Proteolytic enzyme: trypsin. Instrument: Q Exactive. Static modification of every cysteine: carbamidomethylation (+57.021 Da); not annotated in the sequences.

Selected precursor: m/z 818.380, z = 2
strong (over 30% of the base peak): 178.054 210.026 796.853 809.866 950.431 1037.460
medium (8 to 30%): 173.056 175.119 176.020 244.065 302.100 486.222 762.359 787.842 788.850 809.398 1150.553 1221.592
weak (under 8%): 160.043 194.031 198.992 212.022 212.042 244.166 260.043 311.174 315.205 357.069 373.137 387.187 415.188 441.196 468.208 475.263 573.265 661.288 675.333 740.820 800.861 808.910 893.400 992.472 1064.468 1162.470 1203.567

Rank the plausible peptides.
GDEIALSGMSGSTDAPK
Chance of being right: 99%

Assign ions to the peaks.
{"173.056": "b2+", "244.166": "y2+", "302.100": "b3+", "315.205": "y3+", "387.187": "a4+", "415.188": "b4+", "468.208": "b5-H2O+", "486.222": "b5+", "675.333": "y7+", "762.359": "y8+", "809.866": "prec-NH3++", "893.400": "y9+", "950.431": "y10+", "1037.460": "y11+", "1150.553": "y12+", "1203.567": "y13-H2O+", "1221.592": "y13+"}

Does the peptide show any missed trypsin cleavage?
No.

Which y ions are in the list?
y2, y3, y7, y8, y9, y10, y11, y12 and y13.